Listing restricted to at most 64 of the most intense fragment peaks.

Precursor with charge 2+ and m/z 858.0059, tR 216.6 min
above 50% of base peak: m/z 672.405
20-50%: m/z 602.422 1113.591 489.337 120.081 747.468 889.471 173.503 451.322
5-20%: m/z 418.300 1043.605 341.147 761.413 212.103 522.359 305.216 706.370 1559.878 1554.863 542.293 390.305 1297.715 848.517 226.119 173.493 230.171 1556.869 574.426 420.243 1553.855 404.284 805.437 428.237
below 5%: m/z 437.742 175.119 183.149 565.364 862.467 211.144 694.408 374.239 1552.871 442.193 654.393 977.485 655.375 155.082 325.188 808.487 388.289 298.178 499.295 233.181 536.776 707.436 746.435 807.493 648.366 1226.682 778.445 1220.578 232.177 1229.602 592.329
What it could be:
1. [TMTpro]-LALPQTDPSLLSR, fairly confident
Molecular formula: C70[13C]7H132N18[15N]2O23; Matched intensity: 46%; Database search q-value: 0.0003; Protein match: HEAT repeat-containing protein 1 (Heatr1, G3X9B1); Location: 11-23; Taxon: Mus musculus; Precursor neutral mass: 1713.997 Da; Stretches of unproven order: P4-D7, P8-S12
Labelled peaks:
y_1: 175.119
y_6: 672.405
y_10: 1113.591
y_11: 1226.682
y_12: 1297.715
b_1: 418.300
b_2: 489.337
b_3: 602.422
b_7: 1043.605
y_6-H2O: 654.393
y_6-NH3: 655.375
a_1: 390.305
a_3: 574.426
int. LP-CO: 183.149
int. LP: 211.144
int. PQ: 226.119
int. PSL: 298.178
int. PQTD: 442.193
tag ion: 305.216
Probable second peptide in the scan: [TMTpro]-DATNVGDEGGFAPNILENK[TMTpro], charge 3, m/z 857.12; its peaks: y_1 451.322, y_2 565.364, b_3 592.329, y_3 694.408, b_4 706.370, b_5 805.437, y_4 807.493, b_6 862.467, b_7 977.485, b_10 1220.578

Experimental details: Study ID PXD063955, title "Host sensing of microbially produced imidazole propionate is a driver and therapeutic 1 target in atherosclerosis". Organism(s): Mus musculus. Digestion protease: trypsin. Acquisition details: instrument Orbitrap Fusion, fragmentation HCD.